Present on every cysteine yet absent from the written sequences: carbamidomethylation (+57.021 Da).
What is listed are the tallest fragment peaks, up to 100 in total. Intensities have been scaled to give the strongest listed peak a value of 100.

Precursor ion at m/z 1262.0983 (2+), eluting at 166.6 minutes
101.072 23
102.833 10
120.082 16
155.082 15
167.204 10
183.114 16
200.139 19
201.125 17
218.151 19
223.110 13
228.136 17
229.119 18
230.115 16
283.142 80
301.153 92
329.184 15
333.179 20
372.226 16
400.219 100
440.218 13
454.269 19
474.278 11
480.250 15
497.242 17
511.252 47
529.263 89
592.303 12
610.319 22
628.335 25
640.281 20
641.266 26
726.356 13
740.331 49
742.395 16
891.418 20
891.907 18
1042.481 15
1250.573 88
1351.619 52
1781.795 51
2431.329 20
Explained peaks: 218.151 [y2 +AK]; 333.179 [y3 +D]; 480.250 [y4 +F]; 640.281 [y5 +C]; 1250.573 [y11]; 1351.619 [y12 +T]; 1781.795 [y16]; 891.418 [y16++]; 301.153 [b3 +ATQ]; 400.219 [b4 +V]; 529.263 [b5 +E]; 628.335 [b6 +V]; 200.139 [y2-H2O]; 201.125 [y2-NH3]; 155.082 [b2-H2O]; 283.142 [b3-H2O]; 511.252 [b5-H2O]; 610.319 [b6-H2O]; 372.226 [a4]; 228.136 [int. QV]; 229.119 [int. VE]; 230.115 [int. TQ]; 329.184 [int. TQV]; 440.218 [int. EVNP]; 101.072 [Imm-Q]; 120.082 [Imm-F]
Proposed sequence: ATQVEVNPFGETPEGQ[+0.9840]VVCFDAK - 99%
Monoisotopic mass: 2522.1635 Da | Explained intensity: 78% | Cleavages seen: 11 of 22 | Source protein: Succinate--CoA ligase [GDP-forming] subunit beta, mitochondrial (SUCLG2, Q96I99) | Location: 237-259 | Protein's organism: Homo sapiens | Observed mass: 2522.182 Da

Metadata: Species: Homo sapiens. Recorded for this sample: method: Q Exactive, LC-MS/MS. Which fragmentation method? HCD.